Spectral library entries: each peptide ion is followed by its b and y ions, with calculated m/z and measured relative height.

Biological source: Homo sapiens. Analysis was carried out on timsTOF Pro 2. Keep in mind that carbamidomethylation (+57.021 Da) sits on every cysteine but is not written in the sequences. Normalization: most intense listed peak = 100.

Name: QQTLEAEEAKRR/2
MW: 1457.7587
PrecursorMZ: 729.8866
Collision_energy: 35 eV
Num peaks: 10
257.124 100 b2
358.172 97 b3
530.352 61 y4
600.299 70 b5
659.395 58 y5
671.336 65 b6
800.378 27 b7
859.474 30 y7
988.517 33 y8
1202.649 26 y10

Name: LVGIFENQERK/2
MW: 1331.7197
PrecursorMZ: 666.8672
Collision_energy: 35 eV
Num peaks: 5
383.265 56 b4
659.376 56 b6
803.401 26 y6
950.469 100 y7
1120.575 95 y9

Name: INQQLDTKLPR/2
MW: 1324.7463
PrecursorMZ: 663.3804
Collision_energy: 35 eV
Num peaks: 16
228.134 24 b2
272.172 33 y2
356.193 32 b3
385.256 32 y3
484.251 25 b4
513.351 18 y4
597.336 36 b5
614.398 60 y5
712.362 20 b6
729.425 100 y6
842.509 46 y7
941.505 17 b8
970.568 27 y8
1054.589 18 b9
1098.627 29 y9
1212.670 25 y10

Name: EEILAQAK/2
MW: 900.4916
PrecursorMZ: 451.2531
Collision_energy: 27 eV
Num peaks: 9
218.150 12 y2
259.092 13 b2
346.208 22 y3
372.177 26 b3
417.246 59 y4
485.261 8 b4
530.330 100 y5
643.414 27 y6
772.456 2 y7

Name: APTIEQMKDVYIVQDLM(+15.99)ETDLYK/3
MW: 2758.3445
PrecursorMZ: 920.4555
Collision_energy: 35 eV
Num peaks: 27
270.145 59 b3
310.176 20 y2
423.260 42 y3
512.271 39 b5
538.287 20 y4
572.266 65 y9++
636.295 25 y10++
638.816 50 b11++
640.330 25 b6
685.829 73 y11++
695.358 100 b12++
744.892 69 b13++
768.377 30 y6
808.921 24 b14++
823.903 50 y13++
899.466 35 b8
915.413 28 y7
922.977 37 b16++
996.494 27 b17++
1028.497 29 y8
1113.561 22 b10
1143.524 57 y9
1225.595 41 b21++
1271.582 40 y10
1276.624 7 b11
1370.651 8 y11
1389.708 31 b12

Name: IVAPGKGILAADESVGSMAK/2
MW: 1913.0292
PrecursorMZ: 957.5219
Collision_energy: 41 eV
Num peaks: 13
213.160 57 b2
493.244 100 y5
566.366 83 b6
623.388 13 b7
679.344 55 y7
736.472 58 b8
920.593 70 b10
994.451 42 y10
1065.488 60 y11
1106.657 13 b12
1178.572 27 y12
1322.731 97 b14
1630.847 47 y17

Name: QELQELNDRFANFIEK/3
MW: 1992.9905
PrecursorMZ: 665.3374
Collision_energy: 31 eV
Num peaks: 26
258.108 16 b2
276.155 19 y2
371.193 30 b3
389.239 11 y3
499.251 22 b4
512.782 11 y8++
570.296 17 y9++
627.317 39 y10++
628.294 8 b5
637.312 22 b10++
650.351 12 y5
672.831 15 b11++
683.859 39 y11++
721.388 21 y6
729.852 29 b12++
748.381 100 y12++
803.386 16 b13++
812.410 83 y13++
859.928 22 b14++
868.456 15 y7
868.952 89 y14++
924.450 15 b15++
933.473 21 y15++
1024.557 12 y8
1139.584 17 y9
1253.627 6 y10

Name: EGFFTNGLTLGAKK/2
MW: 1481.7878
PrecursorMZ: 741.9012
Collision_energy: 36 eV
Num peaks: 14
334.140 96 b3
346.245 66 y3
403.266 30 y4
481.208 92 b4
516.350 65 y5
582.256 41 b5
617.398 76 y6
696.299 66 b6
787.504 15 y8
866.404 14 b8
901.547 93 y9
967.452 55 b9
1002.594 54 y10
1149.663 100 y11

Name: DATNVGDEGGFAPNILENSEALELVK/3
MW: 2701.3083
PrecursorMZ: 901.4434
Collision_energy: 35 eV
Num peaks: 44
246.181 9 y2
288.119 12 b3
359.265 23 y3
402.162 31 b4
444.755 11 y8++
488.308 44 y4
501.230 95 b5
501.777 16 y9++
558.252 16 b6
566.298 17 y10++
601.392 14 y5
622.840 29 y11++
672.429 25 y6
673.279 43 b7
679.382 26 y12++
736.404 11 y13++
784.930 100 y14++
801.472 41 y7
802.321 23 b8
820.449 75 y15++
859.343 22 b9
888.504 30 y8
893.983 7 y16++
916.364 13 b10
922.494 11 y17++
951.004 24 y18++
1002.547 77 y9
1015.526 12 y19++
1063.433 52 b11
1073.039 16 y20++
1101.550 35 y21++
1131.589 54 y10
1134.470 55 b12
1151.084 11 y22++
1208.106 19 y23++
1231.523 9 b13
1244.673 28 y11
1258.629 6 y24++
1345.566 2 b14
1357.757 2 y12
1458.650 4 b15
1471.800 2 y13
1568.853 4 y14
1571.734 3 b16

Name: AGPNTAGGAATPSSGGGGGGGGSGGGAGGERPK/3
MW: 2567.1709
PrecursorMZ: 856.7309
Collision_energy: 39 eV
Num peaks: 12
340.162 83 b4
512.246 96 b6
768.363 36 b10
850.391 95 y22++
869.411 12 b11
885.454 100 y10
900.915 58 y23++
936.433 85 y24++
1000.462 53 y26++
1028.973 73 y27++
1064.492 86 y28++
1115.016 73 y29++

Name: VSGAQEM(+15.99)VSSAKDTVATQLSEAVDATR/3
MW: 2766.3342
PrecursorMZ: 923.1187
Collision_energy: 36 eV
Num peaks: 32
276.167 47 y2
443.225 21 b5
462.231 42 y4
572.267 51 b6
595.804 67 y11++
596.287 62 b12++
632.336 61 y6
653.801 50 b13++
704.325 37 b14++
719.303 34 b7
753.859 99 b15++
761.379 32 y7
818.371 29 b8
839.901 70 b17++
848.411 53 y8
903.931 8 b18++
905.403 36 b9
931.976 42 y18++
960.473 100 b19++
961.495 61 y9
975.492 27 y19++
992.435 13 b10
1003.989 29 b20++
1025.027 44 y20++
1063.472 16 b11
1068.510 56 b21++
1098.544 73 y21++
1104.028 15 b22++
1163.066 73 y22++
1191.567 19 b12
1261.638 8 y12
1262.613 43 y24++

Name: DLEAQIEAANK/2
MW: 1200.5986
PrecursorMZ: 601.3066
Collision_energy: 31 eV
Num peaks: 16
229.118 6 b2
261.156 7 y2
332.193 4 y3
358.161 11 b3
403.230 9 y4
429.198 22 b4
532.273 34 y5
557.257 7 b5
645.357 22 y6
670.341 16 b6
773.415 74 y7
799.383 10 b7
844.452 100 y8
870.420 3 b8
941.457 8 b9
973.495 52 y9

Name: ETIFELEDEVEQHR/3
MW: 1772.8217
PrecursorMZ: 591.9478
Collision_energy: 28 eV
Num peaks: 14
440.236 6 y3
456.712 12 y7++
521.233 17 y8++
569.279 25 y4
577.775 32 y9++
642.297 100 y10++
668.347 35 y5
715.831 42 y11++
772.373 18 y12++
797.390 10 y6
822.897 16 y13++
912.417 16 y7
1041.460 10 y8
1154.544 18 y9

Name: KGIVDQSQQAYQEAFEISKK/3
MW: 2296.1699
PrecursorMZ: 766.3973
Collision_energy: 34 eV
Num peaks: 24
398.276 69 b4
492.759 75 b9++
513.303 48 b5
540.290 88 y9++
604.366 54 y5
609.809 65 b11++
641.362 9 b6
728.394 52 b7
738.360 43 b13++
751.435 51 y6
773.878 21 b14++
822.472 22 y7
856.452 52 b8
892.944 57 y15++
951.515 58 y8
984.511 35 b9
1055.548 23 b10
1056.534 12 y18++
1079.573 11 y9
1085.045 100 y19++
1242.636 22 y10
1313.674 61 y11
1346.670 20 b12
1441.732 22 y12